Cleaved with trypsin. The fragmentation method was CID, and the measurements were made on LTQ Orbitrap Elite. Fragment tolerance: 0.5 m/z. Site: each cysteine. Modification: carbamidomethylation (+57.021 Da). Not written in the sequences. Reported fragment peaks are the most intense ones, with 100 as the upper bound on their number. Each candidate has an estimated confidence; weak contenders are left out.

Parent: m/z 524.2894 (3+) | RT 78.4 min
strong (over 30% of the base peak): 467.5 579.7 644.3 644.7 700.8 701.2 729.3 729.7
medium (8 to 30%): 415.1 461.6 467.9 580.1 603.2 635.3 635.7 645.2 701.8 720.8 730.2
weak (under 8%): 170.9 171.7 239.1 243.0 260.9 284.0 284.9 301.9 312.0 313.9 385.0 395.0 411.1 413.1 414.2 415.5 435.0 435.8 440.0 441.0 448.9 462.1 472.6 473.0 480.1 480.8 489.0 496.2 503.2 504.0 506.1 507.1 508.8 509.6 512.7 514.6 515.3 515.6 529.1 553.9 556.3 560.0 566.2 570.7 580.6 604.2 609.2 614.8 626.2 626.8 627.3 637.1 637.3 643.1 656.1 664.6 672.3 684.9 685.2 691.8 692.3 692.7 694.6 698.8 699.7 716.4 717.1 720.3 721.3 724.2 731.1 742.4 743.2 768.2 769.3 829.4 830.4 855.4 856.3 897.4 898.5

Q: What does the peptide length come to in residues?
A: Length: 13 residues.

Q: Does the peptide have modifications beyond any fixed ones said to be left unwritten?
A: The answer is no.

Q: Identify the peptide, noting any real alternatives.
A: LGIETIDLLYQHR
Reliability: 99%

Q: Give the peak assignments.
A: 729.7: y12++, 644.3: y10++, 700.8: y11++, 579.7: y9++, 467.5: y11+++, 635.3: y10-H2O++, 603.2: y4+, 720.8: y12-NH3++ or y12-H2O++, 415.1: y6++, 461.6: y11-H2O+++, 742.4: b7+, 170.9: b2+, 284.0: b3+, 413.1: b4+, 472.6: y7++, 312.0: y2+, 440.0: y3+, 698.8: b12++, 604.2: y4+ 13C, 496.2: b5-H2O+, 627.3: b6+, 855.4: b8+, 716.4: y5+, 743.2: b7+ 13C, 856.3: b8+ 13C